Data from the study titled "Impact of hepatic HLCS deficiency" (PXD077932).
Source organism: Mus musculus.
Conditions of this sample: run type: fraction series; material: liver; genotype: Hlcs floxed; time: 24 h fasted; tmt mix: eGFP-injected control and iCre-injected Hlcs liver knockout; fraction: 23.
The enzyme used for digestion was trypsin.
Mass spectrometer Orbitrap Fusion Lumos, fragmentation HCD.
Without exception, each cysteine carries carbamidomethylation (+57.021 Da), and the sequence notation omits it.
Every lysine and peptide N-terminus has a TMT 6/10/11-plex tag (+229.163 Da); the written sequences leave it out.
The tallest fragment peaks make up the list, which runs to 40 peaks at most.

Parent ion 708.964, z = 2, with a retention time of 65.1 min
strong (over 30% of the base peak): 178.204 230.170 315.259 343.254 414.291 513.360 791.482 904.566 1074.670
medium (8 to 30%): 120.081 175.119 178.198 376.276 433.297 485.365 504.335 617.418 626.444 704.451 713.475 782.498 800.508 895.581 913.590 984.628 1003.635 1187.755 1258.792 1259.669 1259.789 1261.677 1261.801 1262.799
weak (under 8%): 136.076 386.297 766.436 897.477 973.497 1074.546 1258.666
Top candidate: IAVISSLAGK
Estimated probability: 99%
Close rivals: nothing close
Modified residues: only the fixed ones
Intensity explained: 75%
Protein: 11-beta-hydroxysteroid dehydrogenase 1 (Hsd11b1, P50172)
Peptide ends: one end was not made by the enzyme
Fragment ions:
m/z 376.276: y1
m/z 433.297: y2
m/z 504.335: y3
m/z 617.418: y4
m/z 704.451: y5
m/z 791.482: y6
m/z 904.566: y7
m/z 1003.635: y8
m/z 1074.670: y9
m/z 343.254: b1
m/z 414.291: b2
m/z 513.360: b3
m/z 626.444: b4
m/z 713.475: b5
m/z 800.508: b6
m/z 913.590: b7
m/z 984.628: b8
m/z 782.498: b6-H2O
m/z 895.581: b7-H2O
m/z 315.259: a1
m/z 386.297: a2
m/z 485.365: a3
m/z 230.170: tag ion